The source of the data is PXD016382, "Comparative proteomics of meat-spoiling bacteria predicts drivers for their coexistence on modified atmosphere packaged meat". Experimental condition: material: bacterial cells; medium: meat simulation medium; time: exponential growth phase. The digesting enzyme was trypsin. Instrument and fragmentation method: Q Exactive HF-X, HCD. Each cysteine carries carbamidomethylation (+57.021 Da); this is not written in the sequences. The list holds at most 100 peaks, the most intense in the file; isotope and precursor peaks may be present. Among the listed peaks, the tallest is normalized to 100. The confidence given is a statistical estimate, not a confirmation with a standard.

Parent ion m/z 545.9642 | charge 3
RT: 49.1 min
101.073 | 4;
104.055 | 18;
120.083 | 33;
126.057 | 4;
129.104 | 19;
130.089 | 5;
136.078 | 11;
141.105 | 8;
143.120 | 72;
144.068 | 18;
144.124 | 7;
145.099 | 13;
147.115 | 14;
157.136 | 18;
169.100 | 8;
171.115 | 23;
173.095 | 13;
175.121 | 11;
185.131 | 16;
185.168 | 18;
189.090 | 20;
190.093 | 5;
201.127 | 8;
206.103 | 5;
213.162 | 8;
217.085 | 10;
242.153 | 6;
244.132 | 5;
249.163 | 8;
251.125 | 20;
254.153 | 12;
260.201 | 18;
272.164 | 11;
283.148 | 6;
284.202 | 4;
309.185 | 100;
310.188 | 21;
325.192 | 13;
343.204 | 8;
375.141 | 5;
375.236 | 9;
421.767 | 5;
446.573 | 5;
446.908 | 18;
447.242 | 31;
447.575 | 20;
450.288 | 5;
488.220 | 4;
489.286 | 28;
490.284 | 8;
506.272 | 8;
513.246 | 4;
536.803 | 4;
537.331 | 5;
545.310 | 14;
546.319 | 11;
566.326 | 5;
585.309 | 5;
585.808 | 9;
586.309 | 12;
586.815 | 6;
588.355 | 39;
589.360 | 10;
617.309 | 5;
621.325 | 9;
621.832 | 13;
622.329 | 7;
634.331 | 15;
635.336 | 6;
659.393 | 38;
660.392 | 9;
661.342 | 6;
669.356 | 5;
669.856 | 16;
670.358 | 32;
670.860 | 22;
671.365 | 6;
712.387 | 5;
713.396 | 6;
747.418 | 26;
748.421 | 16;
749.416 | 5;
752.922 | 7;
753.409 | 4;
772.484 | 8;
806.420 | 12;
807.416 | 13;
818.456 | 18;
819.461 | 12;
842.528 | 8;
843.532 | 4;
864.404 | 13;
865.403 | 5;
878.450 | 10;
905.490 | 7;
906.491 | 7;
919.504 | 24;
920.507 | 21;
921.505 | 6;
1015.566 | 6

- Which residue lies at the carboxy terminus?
  That is arginine (R).

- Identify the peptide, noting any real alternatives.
  MFDKVDQLAVNSIR
Chance of being right: 0.99

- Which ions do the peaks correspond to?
  y1 = 175.121; y4 = 489.286; y5 = 588.355; y6 = 659.393; y7 = 772.484; y9 = 1015.566; y13²⁺ = 752.922; b7 = 864.404; a2 = 251.125; internal LAV = 284.202; internal DKV = 343.204; immonium Q = 101.073; immonium M = 104.055; immonium F = 120.083; y5+i = 589.360; y6+i = 660.392; b7+i = 865.403

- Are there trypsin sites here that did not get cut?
  The count is 1, after K4.

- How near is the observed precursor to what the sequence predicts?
  The calculated m/z equals 545.9556; accordingly, the error equals +15.7 ppm.

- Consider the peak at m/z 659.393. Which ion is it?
  Peak at m/z 659.393, assigned y6: the last 6 residues (AVNSIR), charge 1+.

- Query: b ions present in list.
  b7.